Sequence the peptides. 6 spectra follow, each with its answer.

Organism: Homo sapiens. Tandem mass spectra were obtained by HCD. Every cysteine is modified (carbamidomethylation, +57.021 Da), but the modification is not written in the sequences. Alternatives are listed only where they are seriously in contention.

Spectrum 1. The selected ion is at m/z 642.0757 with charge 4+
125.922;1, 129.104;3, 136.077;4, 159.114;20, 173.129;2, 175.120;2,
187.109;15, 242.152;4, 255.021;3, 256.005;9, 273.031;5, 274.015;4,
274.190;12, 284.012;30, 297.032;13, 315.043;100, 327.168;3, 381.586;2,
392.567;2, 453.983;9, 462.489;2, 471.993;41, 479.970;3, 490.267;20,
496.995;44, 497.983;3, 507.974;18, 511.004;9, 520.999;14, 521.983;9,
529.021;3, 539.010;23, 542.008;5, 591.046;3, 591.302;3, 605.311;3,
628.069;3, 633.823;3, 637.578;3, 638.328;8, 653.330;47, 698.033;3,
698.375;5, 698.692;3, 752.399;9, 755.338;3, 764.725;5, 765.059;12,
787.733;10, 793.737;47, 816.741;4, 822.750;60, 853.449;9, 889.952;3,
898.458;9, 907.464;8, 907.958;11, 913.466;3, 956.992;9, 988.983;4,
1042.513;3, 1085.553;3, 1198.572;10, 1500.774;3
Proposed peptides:
- VSSAESHKDLGKKDTETVYSEVR: 99%
Mass error: +0.7 ppm
From protein: Platelet endothelial cell adhesion molecule (PECAM1, P16284)
Observed mass: 2564.274 Da
Peak annotations: {"175.120": "y1", "274.190": "y2", "490.267": "y4", "653.330": "y5", "327.168": "y5++", "752.399": "y6", "853.449": "y7", "1198.572": "y10", "698.033": "y18+++", "764.725": "y20+++", "793.737": "y21+++", "822.750": "y22+++", "187.109": "b2", "907.464": "b17++", "605.311": "b17+++", "956.992": "b18++", "638.328": "b18+++", "898.458": "b17-H2O++", "159.114": "a2", "637.578": "prec-H2O++++", "136.077": "imm. Y", "765.059": "y20+++ iso1", "907.958": "b17++ iso1"}

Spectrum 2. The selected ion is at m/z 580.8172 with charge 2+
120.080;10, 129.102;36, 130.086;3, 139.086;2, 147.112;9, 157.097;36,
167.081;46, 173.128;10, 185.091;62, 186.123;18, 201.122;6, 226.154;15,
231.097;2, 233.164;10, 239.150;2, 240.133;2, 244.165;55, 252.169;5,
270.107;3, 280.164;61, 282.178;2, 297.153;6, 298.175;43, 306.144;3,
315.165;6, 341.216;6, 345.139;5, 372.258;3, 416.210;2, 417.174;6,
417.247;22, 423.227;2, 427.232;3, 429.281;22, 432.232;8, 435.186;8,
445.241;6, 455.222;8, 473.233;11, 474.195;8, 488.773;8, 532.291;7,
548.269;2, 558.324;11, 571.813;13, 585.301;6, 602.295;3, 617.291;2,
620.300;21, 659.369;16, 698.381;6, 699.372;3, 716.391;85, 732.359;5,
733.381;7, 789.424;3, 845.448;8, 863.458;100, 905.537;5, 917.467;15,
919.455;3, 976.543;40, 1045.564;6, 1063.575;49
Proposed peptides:
- PSLFGTEGKPK: 99%
Mass error: -3.3 ppm
From protein: SH3 domain-containing kinase-binding protein 1 (SH3KBP1, Q96B97)
Observed mass: 1159.620 Da
Peak annotations: {"147.112": "y1", "244.165": "y2", "372.258": "y3", "429.281": "y4", "558.324": "y5", "659.369": "y6", "716.391": "y7", "863.458": "y8", "432.232": "y8++", "976.543": "y9", "488.773": "y9++", "1063.575": "y10", "532.291": "y10++", "185.091": "b2", "298.175": "b3", "445.241": "b4", "732.359": "b7", "917.467": "b9", "129.102": "y1-H2O", "130.086": "y1-NH3", "226.154": "y2-H2O", "698.381": "y7-H2O", "699.372": "y7-NH3", "845.448": "y8-H2O", "423.227": "y8-H2O++", "1045.564": "y10-H2O", "167.081": "b2-H2O", "280.164": "b3-H2O", "427.232": "b4-H2O", "585.301": "b6-H2O", "157.097": "a2", "417.247": "a4", "571.813": "prec-H2O++", "173.128": "int SL-CO", "186.123": "int GK", "201.122": "int SL", "231.097": "int TE", "297.153": "int EGK-H2O", "306.144": "int FGT", "315.165": "int EGK", "345.139": "int GTEG", "416.210": "int TEGK", "435.186": "int FGTE", "120.080": "imm. F"}

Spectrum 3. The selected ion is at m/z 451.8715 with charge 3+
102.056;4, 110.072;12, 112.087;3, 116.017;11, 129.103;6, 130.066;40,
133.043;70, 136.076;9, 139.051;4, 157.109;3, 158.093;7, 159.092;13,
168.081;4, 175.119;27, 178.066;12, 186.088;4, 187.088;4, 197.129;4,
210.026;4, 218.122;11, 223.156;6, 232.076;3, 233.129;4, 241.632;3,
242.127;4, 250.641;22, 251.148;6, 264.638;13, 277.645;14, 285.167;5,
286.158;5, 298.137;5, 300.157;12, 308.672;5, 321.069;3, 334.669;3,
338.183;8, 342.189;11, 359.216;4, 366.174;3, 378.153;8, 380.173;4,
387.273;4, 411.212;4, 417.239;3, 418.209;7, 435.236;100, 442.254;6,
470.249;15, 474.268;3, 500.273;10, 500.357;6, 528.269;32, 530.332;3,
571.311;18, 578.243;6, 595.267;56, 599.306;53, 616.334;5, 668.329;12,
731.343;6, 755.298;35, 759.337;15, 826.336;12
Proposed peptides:
- RQGWACCPYR: 99%
Mass error: +4.4 ppm
From protein: Progranulin (GRN, P28799)
Observed mass: 1352.593 Da
Peak annotations: {"175.119": "y1", "338.183": "y2", "435.236": "y3", "218.122": "y3++", "595.267": "y4", "298.137": "y4++", "755.298": "y5", "378.153": "y5++", "826.336": "y6", "285.167": "b2", "342.189": "b3", "528.269": "b4", "264.638": "b4++", "599.306": "b5", "300.157": "b5++", "759.337": "b6", "380.173": "b6++", "157.109": "y1-H2O", "158.093": "y1-NH3", "418.209": "y3-NH3", "578.243": "y4-NH3", "500.273": "a4", "571.311": "a5", "731.343": "a6", "186.088": "int QG", "232.076": "int AC", "321.069": "int CC", "112.087": "imm. R-NH3", "133.043": "imm. C(cam)", "136.076": "imm. Y", "159.092": "imm. W"}

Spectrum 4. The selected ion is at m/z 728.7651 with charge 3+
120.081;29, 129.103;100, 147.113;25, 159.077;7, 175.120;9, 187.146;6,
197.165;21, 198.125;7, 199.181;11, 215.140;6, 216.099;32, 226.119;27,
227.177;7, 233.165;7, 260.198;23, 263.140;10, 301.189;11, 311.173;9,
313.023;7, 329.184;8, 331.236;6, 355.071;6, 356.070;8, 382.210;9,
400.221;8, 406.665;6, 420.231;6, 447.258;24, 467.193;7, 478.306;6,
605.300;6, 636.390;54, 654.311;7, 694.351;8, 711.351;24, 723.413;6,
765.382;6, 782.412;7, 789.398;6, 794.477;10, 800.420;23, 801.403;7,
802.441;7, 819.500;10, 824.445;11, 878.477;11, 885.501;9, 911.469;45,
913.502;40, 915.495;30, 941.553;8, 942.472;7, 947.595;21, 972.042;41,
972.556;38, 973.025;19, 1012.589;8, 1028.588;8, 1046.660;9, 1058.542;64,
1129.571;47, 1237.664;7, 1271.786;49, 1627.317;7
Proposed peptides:
- KILEDNSIPQVKDIIFAIK: 99%
Mass error: +7.7 ppm
From protein: Pyruvate dehydrogenase E1 component subunit beta, mitochondrial (PDHB, P11177)
Observed mass: 2183.273 Da
Peak annotations: {"147.113": "y1", "260.198": "y2", "331.236": "y3", "478.306": "y4", "819.500": "y7", "947.595": "y8", "1046.660": "y9", "1271.786": "y11", "636.390": "y11++", "915.495": "y16++", "972.042": "y17++", "1028.588": "y18++", "800.420": "b7", "913.502": "b8", "1237.664": "b11", "129.103": "y1-H2O", "782.412": "b7-H2O", "885.501": "a8", "120.081": "imm. F"}

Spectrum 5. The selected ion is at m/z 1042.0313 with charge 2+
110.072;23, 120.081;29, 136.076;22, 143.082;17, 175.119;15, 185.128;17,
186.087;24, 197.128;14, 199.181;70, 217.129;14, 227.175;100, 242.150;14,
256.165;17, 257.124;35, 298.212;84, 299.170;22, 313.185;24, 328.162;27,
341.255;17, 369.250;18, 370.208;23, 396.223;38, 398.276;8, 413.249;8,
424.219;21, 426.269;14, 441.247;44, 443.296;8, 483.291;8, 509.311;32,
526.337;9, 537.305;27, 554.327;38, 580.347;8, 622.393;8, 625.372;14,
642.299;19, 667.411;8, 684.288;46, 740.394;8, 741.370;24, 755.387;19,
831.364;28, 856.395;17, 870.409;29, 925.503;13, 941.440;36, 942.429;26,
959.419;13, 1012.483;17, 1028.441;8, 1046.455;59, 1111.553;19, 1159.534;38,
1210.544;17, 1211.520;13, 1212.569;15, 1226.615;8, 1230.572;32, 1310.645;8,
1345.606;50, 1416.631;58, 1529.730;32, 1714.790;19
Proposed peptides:
- LLAAGQLADALSQFHAAVDGD: 99%
Mass error: +4.7 ppm
From protein: DnaJ homolog subfamily C member 3 (DNAJC3, Q13217)
Observed mass: 2082.048 Da
Peak annotations: {"684.288": "y7", "831.364": "y8", "959.419": "y9", "1046.455": "y10", "1159.534": "y11", "1230.572": "y12", "1345.606": "y13", "1416.631": "y14", "1529.730": "y15", "1714.790": "y17", "227.175": "b2", "298.212": "b3", "369.250": "b4", "426.269": "b5", "554.327": "b6", "667.411": "b7", "1028.441": "y10-H2O", "1212.569": "y12-H2O", "537.305": "b6-NH3", "199.181": "a2", "341.255": "a4", "398.276": "a5", "526.337": "a6", "143.082": "int AA", "185.128": "int LA", "186.087": "int GQ", "242.150": "int QL", "256.165": "int LAA", "257.124": "int AGQ", "299.170": "int GQL", "313.185": "int QLA", "328.162": "int AAGQ", "370.208": "int AGQL", "110.072": "imm. H", "120.081": "imm. F"}

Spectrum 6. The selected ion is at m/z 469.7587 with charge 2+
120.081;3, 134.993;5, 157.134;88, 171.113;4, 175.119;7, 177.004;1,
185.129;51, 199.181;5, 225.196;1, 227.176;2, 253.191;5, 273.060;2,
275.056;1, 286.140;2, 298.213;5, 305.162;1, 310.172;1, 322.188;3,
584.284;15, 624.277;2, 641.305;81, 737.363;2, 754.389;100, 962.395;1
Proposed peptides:
- ALLGDFFR: 99%
Mass error: +0.7 ppm
From protein: Cathelicidin antimicrobial peptide (CAMP, P49913)
Observed mass: 937.503 Da
Peak annotations: {"175.119": "y1", "322.188": "y2", "584.284": "y4", "641.305": "y5", "754.389": "y6", "185.129": "b2", "298.213": "b3", "305.162": "y2-NH3", "624.277": "y5-NH3", "737.363": "y6-NH3", "157.134": "a2", "171.113": "int LG", "199.181": "int LL-CO", "227.176": "int LL", "286.140": "int LGD", "120.081": "imm. F"}